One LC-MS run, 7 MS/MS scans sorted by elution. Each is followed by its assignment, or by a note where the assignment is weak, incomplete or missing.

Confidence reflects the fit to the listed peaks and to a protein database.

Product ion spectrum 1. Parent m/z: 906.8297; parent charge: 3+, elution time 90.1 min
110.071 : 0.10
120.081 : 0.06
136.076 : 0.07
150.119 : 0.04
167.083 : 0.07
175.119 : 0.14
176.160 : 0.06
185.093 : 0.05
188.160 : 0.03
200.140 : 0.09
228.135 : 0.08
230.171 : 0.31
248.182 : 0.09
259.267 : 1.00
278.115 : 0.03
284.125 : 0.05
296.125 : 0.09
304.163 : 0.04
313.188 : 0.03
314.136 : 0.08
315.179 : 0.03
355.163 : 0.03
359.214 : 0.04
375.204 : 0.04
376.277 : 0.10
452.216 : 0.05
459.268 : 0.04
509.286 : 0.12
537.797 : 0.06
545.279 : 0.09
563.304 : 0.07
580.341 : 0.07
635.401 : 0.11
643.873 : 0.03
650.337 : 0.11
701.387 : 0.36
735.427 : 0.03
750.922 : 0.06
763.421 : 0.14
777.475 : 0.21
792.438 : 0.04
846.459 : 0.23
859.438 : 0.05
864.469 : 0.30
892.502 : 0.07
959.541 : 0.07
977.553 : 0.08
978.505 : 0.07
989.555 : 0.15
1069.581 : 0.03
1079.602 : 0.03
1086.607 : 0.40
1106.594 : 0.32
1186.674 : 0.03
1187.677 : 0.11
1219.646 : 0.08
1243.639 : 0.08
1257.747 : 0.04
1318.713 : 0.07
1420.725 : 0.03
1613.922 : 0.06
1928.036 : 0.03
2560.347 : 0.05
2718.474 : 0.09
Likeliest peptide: [+229.1629]-EANK[+229.1629]DGLVDVLQGEYNLLNR, 90%
Source protein: Aldo-keto reductase IolS (iolS, P46336)
Location: 164-183
Protein's organism: Bacillus subtilis
Ions assigned: 230.171 cleaved tag, 175.119 y1, 2718.474 parent, 1219.646 y10, 978.505 y8, 136.076 immonium Y, 1318.713 y11, 792.438 y6, 359.214 b1, 1079.602 y17-NH3++
Looks chimeric with: [+229.1629]-FGESLTIEPSEIVPPDAAPILHR (3+), giving 563.304 b3, 635.401 y5, 650.337 b4, 763.421 b5, 777.475 y7, 864.469 b6, 892.502 y8, 977.553 b7, 989.555 y9, 1086.607 y10, 1106.594 b8

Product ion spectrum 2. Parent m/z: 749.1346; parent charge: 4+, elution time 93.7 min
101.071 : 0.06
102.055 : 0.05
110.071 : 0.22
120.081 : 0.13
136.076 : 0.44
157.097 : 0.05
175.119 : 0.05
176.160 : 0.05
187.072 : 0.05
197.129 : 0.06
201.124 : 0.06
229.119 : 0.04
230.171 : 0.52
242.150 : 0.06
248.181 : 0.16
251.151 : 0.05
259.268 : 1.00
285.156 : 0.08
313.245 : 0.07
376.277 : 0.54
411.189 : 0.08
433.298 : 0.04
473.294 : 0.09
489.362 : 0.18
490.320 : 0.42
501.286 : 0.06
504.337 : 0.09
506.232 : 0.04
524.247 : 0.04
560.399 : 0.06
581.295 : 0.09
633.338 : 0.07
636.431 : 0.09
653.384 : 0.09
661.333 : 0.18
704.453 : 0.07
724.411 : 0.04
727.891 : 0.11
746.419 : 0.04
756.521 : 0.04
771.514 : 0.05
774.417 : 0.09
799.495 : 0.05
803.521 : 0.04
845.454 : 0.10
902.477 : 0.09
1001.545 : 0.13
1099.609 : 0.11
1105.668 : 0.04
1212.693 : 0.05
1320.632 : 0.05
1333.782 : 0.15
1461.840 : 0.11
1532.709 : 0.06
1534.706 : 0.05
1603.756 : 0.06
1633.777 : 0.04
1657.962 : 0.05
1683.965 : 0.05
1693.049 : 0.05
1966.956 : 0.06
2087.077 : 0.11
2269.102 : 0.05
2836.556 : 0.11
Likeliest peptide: [+229.1629]-VGAQNM[+15.9949]HFEESGAFTGEISPVALK[+229.1629], 90%
Source protein: Triosephosphate isomerase (tpiA, P27876)
Location: 61-84
Protein's organism: Bacillus subtilis
Ions assigned: 376.277 y1, 230.171 cleaved tag, 110.071 immonium H, 489.362 y2, 120.081 immonium F, 1603.756 b13, 560.399 y3, 1532.709 b12, 101.071 immonium Q, 102.055 immonium E, 756.521 y5

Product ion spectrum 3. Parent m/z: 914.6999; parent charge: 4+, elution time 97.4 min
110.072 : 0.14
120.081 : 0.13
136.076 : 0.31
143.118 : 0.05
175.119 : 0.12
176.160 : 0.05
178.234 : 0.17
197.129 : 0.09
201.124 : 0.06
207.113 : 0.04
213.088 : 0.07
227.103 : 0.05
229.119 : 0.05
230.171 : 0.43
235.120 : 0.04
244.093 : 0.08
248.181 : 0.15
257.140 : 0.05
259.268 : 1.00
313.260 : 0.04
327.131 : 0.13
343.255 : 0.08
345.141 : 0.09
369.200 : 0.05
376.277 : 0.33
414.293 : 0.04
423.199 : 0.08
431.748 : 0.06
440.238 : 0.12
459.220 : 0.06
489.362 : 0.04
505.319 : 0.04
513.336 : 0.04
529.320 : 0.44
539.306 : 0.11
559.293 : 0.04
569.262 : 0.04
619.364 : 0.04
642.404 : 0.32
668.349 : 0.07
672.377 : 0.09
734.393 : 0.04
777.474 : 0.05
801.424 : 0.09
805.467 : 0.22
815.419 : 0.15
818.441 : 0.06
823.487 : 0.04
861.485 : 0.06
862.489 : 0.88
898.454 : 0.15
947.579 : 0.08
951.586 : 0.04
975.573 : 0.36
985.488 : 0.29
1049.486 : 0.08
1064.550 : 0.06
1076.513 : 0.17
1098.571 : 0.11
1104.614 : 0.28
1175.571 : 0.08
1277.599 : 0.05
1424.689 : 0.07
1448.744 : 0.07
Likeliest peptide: [+229.1629]-LADIYGIETQDIYAIGDSPNDLSM[+15.9949]FEVAGHR, 50%; alternatively [+229.1629]-LADLYGIETQDIYAIGDSPNDLSM[+15.9949]FEVAGHR, 50%
Leucine and isoleucine cannot be told apart here.
Ions assigned for the first candidate: 862.489 b6, 529.320 b3, 230.171 cleaved tag, 975.573 b7, 642.404 b4, 136.076 immonium Y, 985.488 y9-CH4SO, 1104.614 b8, 805.467 b5, 898.454 y8-CH4SO, 815.419 y7, 110.072 immonium H, 120.081 immonium F, 327.131 int PND, 440.238 y4, 175.119 y1, 539.306 y5, 1098.571 y10-CH4SO, 345.141 int TQD, 947.579 a7, 244.093 int QD, 1049.486 y9, 343.255 b1, 1448.744 b11, 668.349 y6, 1424.689 y13-CH4SO, 201.124 int LS, 229.119 int DI, 369.200 y3, 1277.599 y11, 777.474 a5, 414.293 b2

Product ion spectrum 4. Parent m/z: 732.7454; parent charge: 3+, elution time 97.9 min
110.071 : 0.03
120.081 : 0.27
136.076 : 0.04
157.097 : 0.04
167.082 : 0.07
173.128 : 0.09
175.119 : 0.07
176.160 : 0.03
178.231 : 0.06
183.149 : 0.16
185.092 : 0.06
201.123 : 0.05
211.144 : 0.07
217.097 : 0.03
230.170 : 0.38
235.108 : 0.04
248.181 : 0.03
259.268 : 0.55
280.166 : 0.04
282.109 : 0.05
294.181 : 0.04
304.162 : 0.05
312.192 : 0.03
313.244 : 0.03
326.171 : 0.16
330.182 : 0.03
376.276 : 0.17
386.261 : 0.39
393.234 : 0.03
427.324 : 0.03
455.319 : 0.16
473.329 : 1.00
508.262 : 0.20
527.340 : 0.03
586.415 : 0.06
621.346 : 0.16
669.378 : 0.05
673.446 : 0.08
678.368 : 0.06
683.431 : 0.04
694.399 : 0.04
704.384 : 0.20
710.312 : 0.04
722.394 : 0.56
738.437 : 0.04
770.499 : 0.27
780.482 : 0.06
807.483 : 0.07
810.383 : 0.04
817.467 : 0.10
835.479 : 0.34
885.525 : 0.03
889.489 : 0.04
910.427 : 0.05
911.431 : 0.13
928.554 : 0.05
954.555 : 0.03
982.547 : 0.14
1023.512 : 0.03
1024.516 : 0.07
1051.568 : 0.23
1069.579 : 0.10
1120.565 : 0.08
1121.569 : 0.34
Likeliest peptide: [+229.1629]-YDLTIFSIEDPSLPK[+229.1629], 99%
Source protein: Putative glycosyltransferase YtcC (ytcC, O34413)
Location: 36-50
Protein's organism: Bacillus subtilis
Ions assigned: 473.329 y2, 722.394 b4, 230.170 cleaved tag, 835.479 b5, 120.081 immonium F, 770.499 y5, 1051.568 b7-H2O, 704.384 b4-H2O, 508.262 b2, 376.276 y1, 183.149 int LP-CO, 455.319 y2-H2O, 621.346 b3, 982.547 b6, 1069.579 b7, 817.467 b5-H2O, 173.128 int SI-CO, 673.446 y4, 807.483 a5, 167.082 int PS-H2O, 211.144 int LP, 185.092 int PS, 586.415 y3, 201.123 int SI, 136.076 immonium Y, 694.399 a4, 157.097 int PS-CO, 235.108 int FS, 885.525 y6, 217.097 int FS-H2O, 954.555 a6, 393.234 b1

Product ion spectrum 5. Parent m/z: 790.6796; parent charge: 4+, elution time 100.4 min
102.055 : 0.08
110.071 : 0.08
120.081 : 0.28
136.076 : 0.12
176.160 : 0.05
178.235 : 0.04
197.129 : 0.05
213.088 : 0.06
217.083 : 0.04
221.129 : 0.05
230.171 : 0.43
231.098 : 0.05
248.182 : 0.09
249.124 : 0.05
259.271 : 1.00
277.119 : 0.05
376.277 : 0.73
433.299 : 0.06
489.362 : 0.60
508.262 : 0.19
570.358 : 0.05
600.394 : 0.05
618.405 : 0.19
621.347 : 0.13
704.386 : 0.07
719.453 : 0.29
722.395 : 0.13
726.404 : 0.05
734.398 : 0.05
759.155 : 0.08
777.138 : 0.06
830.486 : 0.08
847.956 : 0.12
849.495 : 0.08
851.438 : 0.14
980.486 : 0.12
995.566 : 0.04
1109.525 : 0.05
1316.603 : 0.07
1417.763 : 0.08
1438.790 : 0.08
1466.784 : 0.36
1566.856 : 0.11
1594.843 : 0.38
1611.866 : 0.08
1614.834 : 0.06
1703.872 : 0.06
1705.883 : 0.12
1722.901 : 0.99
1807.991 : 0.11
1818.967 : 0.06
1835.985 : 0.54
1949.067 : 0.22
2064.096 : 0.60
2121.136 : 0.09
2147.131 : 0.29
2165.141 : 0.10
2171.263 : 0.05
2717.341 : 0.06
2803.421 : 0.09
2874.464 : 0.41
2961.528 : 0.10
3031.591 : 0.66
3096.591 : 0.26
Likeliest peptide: [+229.1629]-YDLTEEEK[+229.1629]QQILDTFETEIK[+229.1629], 99%
Source protein: Acireductone dioxygenase (mtnD, O31669)
Location: 47-66
Protein's organism: Bacillus subtilis
Ions assigned: 1722.901 b10, 376.277 y1, 2064.096 b13, 489.362 y2, 1835.985 b11, 230.171 cleaved tag, 1594.843 b9, 1466.784 b8, 2147.131 b14-H2O, 719.453 y4, 120.081 immonium F, 1949.067 b12, 618.405 y3, 508.262 b2, 851.438 b5, 621.347 b3, 722.395 b4, 980.486 b6, 136.076 immonium Y, 1705.883 b10-NH3, 1566.856 a9, 1807.991 a11, 2165.141 b14, 102.055 immonium E, 1438.790 a8, 830.486 y5-H2O, 704.386 b4-H2O, 1818.967 b11-NH3, 213.088 int TE-H2O, 1109.525 b7, 221.129 int TF-CO, 249.124 int TF, 600.394 y3-H2O, 231.098 int TE, 277.119 int FE, 995.566 y6, 217.083 int DT

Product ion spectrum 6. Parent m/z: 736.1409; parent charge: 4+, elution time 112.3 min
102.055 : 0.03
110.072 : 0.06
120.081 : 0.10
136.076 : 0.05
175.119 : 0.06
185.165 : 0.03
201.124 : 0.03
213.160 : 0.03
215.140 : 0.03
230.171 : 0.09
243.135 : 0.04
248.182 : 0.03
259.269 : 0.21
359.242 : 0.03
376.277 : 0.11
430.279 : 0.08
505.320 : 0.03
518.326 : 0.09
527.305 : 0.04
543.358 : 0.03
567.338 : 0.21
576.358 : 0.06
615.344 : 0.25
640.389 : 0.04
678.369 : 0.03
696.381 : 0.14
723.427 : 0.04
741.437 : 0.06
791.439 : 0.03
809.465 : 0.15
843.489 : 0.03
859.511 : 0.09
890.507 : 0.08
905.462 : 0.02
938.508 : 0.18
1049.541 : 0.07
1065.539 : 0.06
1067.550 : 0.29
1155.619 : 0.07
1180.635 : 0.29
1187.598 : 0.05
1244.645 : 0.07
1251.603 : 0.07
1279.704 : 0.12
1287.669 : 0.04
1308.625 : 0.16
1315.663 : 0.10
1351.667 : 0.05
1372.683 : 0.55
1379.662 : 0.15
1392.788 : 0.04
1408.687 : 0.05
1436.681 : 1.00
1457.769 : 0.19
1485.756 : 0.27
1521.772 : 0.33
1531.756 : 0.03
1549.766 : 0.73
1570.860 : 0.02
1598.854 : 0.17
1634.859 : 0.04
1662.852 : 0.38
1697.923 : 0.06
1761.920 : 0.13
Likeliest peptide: [+229.1629]-NRDGFVM[+15.9949]GEGAGIIVLEELEHALAR, 98%
Source protein: 3-oxoacyl-[acyl-carrier-protein] synthase 2 (fabF, O34340)
Location: 225-249
Protein's organism: Bacillus subtilis
Ions assigned: 1436.681 b12, 1549.766 b13, 1372.683 b12-CH4SO, 1662.852 b14, 1521.772 a13, 1180.635 y10, 1067.550 y9, 615.344 b3, 567.338 y5, 938.508 y8, 1598.854 b14-CH4SO, 1308.625 b10, 809.465 y7, 1379.662 b11, 696.381 y6, 1761.920 b15, 1279.704 y11, 1315.663 b11-CH4SO, 120.081 immonium F, 230.171 cleaved tag, 430.279 y4, 1251.603 b9, 1049.541 y9-H2O, 1697.923 b15-CH4SO, 110.072 immonium H, 1065.539 b7, 175.119 y1, 1187.598 b9-CH4SO, 1351.667 a11, 1408.687 a12, 1392.788 y12, 1634.859 a14, 243.135 int LE, 215.140 int LE-CO, 359.242 y3, 185.165 int IV-CO, 102.055 immonium E, 1531.756 b13-H2O, 213.160 int IV, 678.369 y6-H2O

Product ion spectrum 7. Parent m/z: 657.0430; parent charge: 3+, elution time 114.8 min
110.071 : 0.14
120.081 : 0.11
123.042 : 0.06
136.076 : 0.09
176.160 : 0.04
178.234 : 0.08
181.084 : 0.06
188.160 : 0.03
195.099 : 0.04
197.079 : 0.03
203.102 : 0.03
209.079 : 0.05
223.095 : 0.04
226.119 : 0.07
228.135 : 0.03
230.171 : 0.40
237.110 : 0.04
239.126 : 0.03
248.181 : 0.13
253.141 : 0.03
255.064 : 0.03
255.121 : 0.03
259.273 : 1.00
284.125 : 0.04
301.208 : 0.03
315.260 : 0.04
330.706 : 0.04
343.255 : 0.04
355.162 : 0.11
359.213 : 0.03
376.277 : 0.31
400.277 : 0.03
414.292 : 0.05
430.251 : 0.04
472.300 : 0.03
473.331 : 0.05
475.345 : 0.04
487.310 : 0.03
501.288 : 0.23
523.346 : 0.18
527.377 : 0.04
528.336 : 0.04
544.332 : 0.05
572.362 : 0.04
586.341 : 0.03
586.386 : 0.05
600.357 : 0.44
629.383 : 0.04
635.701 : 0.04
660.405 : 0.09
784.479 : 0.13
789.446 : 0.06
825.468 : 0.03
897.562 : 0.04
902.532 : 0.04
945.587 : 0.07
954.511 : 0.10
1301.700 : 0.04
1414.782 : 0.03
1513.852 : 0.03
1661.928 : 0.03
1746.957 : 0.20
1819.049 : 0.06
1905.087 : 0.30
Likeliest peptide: [+229.1629]-EAAVPQEIIEHFK[+229.1629], 99%
Source protein: Citrate synthase 2 (citZ, P39120)
Location: 69-81
Protein's organism: Bacillus subtilis
Ions assigned: 600.357 b4, 230.171 cleaved tag, 376.277 y1, 501.288 b3, 523.346 y2, 110.071 immonium H, 120.081 immonium F, 355.162 int PQE, 954.511 b7, 660.405 y3, 789.446 y4, 430.251 b2, 902.532 y5, 572.362 a4, 330.706 y3++, 825.468 b6, 359.213 b1

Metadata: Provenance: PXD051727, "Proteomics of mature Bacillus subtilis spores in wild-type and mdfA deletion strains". Sample from Bacillus subtilis PY79. Sample details: strain: PY79; material: mature spores; extract: high pH reversed-phase peptide fraction; fraction: 4. The digesting enzyme was trypsin. Measured on Orbitrap Fusion.